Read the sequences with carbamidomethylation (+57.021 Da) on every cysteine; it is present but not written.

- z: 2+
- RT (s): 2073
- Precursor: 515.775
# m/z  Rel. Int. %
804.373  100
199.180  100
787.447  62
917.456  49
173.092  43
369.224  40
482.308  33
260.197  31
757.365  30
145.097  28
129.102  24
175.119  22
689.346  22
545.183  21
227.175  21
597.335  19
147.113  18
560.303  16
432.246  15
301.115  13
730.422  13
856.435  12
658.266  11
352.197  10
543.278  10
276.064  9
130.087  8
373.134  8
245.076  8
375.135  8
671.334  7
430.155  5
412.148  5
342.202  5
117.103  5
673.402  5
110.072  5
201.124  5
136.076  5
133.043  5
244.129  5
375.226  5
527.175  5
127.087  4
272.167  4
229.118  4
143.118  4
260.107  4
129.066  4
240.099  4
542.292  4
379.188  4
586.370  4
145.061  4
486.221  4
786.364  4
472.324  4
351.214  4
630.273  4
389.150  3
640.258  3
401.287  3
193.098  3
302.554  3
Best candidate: ILDEQGDIK
Est. probability: 99%
Calculated mass: 1029.5342 Da; Cleavages seen: 8 of 8; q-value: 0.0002
Marked peaks: 129.102 = y1-H2O | 130.087 = y1-NH3 | 147.113 = y1 | 199.180 = a2 | 201.124 = internal LD-CO | 227.175 = b2 | 229.118 = internal LD | 245.076 = internal DE | 260.197 = y2 | 301.115 = internal QGD | 342.202 = b3 | 373.134 = internal DEQ | 375.226 = y3 | 430.155 = internal DEQG | 432.246 = y4 | 486.221 = internal LDEQ | 542.292 = y5-H2O | 543.278 = y5-NH3 | 560.303 = y5 | 671.334 = y6-H2O | 689.346 = y6 | 786.364 = y7-H2O | 804.373 = y7 | 917.456 = y8

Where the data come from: Organism of origin: Tenebrio molitor. Conditions of this sample: material: ovary; time: 1 days post-eclosion. Digestion: trypsin. How were the spectra acquired? On Q Exactive HF, using HCD.